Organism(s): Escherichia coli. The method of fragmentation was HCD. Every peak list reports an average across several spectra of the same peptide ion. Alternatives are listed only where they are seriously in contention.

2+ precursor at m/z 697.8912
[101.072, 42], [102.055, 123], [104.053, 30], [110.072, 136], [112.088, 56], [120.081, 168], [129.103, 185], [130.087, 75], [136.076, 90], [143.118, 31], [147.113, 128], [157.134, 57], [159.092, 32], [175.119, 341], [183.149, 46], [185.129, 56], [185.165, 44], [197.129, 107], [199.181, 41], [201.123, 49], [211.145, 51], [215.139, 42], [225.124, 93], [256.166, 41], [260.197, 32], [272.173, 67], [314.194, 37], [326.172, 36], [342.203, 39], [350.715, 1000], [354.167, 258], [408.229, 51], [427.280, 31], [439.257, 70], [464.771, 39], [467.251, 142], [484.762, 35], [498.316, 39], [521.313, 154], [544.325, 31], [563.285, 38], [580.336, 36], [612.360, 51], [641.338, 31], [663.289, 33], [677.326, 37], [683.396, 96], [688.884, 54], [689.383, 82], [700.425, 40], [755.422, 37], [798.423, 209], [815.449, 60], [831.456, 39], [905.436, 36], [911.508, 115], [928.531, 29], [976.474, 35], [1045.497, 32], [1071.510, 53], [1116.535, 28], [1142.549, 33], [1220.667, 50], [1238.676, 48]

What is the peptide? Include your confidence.
Q[Gln->pyro-Glu]LELLDANAIRR, firm

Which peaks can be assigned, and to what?
102.055 imm. E; 112.088 imm. R-NH3; 157.134 int(AI-CO); 175.119 y1; 185.129 int(AI); 197.129 a2; 225.124 b2; 314.194 y2-NH3; 326.172 a3; 342.203 y6-NH3^2; 350.715 y6^2; 354.167 b3; 408.229 y7^2; 427.280 y3-NH3; 439.257 a4; 464.771 y8^2; 467.251 b4; 498.316 y4-NH3; 521.313 y9^2; 580.336 b5; 612.360 y5-NH3; 683.396 y6-NH3; 688.884 prec-H2O^2; 689.383 prec-NH3^2; 700.425 y6; 798.423 y7-NH3; 815.449 y7; 911.508 y8-NH3; 928.531 y8; 1220.667 b11

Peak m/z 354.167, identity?
Ion b3 is the peak at m/z 354.167: the first 3 residues (QLE), charge 1+.